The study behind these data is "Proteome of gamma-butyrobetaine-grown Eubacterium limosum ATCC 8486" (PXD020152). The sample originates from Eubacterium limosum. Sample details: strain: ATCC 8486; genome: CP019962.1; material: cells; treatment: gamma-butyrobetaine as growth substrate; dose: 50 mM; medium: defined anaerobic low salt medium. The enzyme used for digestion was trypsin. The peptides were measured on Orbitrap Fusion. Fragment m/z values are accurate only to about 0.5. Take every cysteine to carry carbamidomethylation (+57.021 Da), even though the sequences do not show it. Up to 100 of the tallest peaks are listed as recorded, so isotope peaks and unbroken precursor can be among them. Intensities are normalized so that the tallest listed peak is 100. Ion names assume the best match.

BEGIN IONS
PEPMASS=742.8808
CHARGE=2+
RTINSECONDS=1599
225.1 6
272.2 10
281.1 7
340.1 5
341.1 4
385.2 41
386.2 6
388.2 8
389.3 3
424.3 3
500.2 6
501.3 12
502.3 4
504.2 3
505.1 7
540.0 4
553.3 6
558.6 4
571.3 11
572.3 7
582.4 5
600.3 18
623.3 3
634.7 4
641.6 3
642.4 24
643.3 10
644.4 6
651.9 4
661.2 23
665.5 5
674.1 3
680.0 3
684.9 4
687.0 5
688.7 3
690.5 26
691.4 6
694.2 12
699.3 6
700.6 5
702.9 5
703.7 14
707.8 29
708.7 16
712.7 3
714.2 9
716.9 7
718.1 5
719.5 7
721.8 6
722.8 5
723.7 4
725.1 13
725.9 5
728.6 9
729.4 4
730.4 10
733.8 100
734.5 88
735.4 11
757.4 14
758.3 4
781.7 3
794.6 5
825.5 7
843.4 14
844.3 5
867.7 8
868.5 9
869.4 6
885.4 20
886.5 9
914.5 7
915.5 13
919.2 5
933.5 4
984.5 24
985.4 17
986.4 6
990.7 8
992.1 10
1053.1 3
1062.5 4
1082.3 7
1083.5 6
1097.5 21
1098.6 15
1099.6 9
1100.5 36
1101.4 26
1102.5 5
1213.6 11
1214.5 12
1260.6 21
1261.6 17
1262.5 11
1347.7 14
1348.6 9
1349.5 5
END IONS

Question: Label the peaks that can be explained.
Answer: y(2)+ +PR at 272.2; y(3)+ +I at 385.2; y(4)+ +D at 500.2; y(5)+ +A at 571.3; y(6)+ +A at 642.4; y(7)+ +D at 757.4; y(8)+ +Q at 885.4; y(9)+ +V at 984.5; y(10)+ +L at 1097.5; y(11)+ +Y at 1260.6; y(12)+ +S at 1347.7; b(2)+ +HS at 225.1; b(3)+ +Y at 388.2; b(4)+ +L at 501.3; b(5)+ +V at 600.3; b(7)+ +QD at 843.4; b(8)+ +A at 914.5; b(10)+ +AD at 1100.5; b(11)+ +I at 1213.6; y(5)-H2O+ at 553.3; y(8)-NH3+ at 868.5; b(5)-H2O+ at 582.4; prec-H2O++ at 733.8; y(3)+ isotope at 386.2; b(4)+ isotope at 502.3; y(6)+ isotope at 643.3; y(7)+ isotope at 758.3; b(7)+ isotope at 844.3; y(8)-NH3+ isotope at 869.4; y(8)+ isotope at 886.5; y(10)+ isotope at 1098.6; b(10)+ isotope at 1101.4; y(11)+ isotope at 1261.6; y(12)+ isotope at 1348.6

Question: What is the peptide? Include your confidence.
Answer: HSYLVQDAADIPR
Confidence: very strong, 99%

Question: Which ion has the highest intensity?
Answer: The peak at m/z 733.8 is prec-H2O++: the whole peptide after loss of water.

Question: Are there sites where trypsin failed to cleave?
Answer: Zero missed sites.

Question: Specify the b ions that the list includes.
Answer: b2, b3, b4, b5, b7, b8, b10 and b11.